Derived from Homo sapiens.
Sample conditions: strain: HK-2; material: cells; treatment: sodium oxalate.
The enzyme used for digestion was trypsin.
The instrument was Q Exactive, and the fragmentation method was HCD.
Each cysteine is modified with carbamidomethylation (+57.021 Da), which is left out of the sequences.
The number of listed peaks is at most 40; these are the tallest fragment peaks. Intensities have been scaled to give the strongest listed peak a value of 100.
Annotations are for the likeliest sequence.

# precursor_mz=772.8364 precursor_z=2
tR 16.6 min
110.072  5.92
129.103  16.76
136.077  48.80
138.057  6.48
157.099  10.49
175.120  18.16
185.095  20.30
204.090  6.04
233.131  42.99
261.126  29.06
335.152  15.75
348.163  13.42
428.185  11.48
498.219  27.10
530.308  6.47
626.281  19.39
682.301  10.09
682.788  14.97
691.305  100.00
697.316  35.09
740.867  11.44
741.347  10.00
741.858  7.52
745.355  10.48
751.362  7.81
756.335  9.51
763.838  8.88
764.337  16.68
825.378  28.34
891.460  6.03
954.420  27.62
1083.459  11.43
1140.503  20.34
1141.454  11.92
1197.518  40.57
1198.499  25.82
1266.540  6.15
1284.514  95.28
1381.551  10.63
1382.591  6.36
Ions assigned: y1 (175.12); y2 (335.15); y3 (498.22); y4 (626.28); y5 (697.32); y6 (825.38); y7 (954.42); y8 (1083.46); y9 (1140.50); y10 (1197.52); y11 (1284.51); y12^2 (691.31); b2 (261.13); b3 (348.16); y11-H2O (1266.54); y12-H2O^2 (682.30); y12-NH3^2 (682.79); a2 (233.13); precursor-H2O^2 (763.84); internal PS-CO (157.10); internal PS (185.10); internal PSGGE (428.19); imm Y (136.08)
First choice: YPSGGEEQAQYCR
Confidence: confident
Modifications: only the fixed ones
Molecular formula: C64H93N19O24S
Calculated monoisotopic mass: 1543.6362 Da
Explained intensity: 79%
Bond coverage: 12 of 12
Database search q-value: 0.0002
Species: Homo sapiens
Observed mass: 1543.658 Da
Residues whose order the peaks leave open: none